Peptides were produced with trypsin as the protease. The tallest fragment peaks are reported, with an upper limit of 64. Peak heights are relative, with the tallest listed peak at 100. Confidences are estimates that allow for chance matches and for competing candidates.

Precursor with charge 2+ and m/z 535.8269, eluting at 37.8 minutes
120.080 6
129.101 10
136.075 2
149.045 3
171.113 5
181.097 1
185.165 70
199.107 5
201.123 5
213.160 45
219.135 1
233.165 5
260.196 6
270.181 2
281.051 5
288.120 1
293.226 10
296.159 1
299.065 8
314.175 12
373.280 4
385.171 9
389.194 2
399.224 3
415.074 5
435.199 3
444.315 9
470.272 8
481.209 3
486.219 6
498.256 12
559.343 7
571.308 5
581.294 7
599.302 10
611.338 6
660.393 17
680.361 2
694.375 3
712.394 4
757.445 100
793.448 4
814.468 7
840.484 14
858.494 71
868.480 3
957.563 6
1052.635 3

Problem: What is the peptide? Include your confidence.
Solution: LVTPTDALLK
Chance of being right: 99%

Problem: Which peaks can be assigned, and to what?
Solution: y1-18 129.101, internal-TP-28 171.113, internal-TP-18 181.097, a2 185.165, internal-TP 199.107, internal-VT 201.123, b2 213.160, y2 260.196, internal-TDA 288.120, y3 373.280, internal-PTDA 385.171, internal-VTPT 399.224, y4 444.315, internal-PTDAL 498.256, y5 559.343, internal-PTDALL 611.338, y6 660.393, b7-18 680.361, y7 757.445, b8-18 793.448, y8-18 840.484, y8 858.494, y9 957.563

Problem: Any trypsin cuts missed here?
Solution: None.

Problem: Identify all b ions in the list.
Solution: b2.

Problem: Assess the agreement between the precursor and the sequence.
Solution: Theoretical m/z = 535.8264, thus error = +0.9 ppm.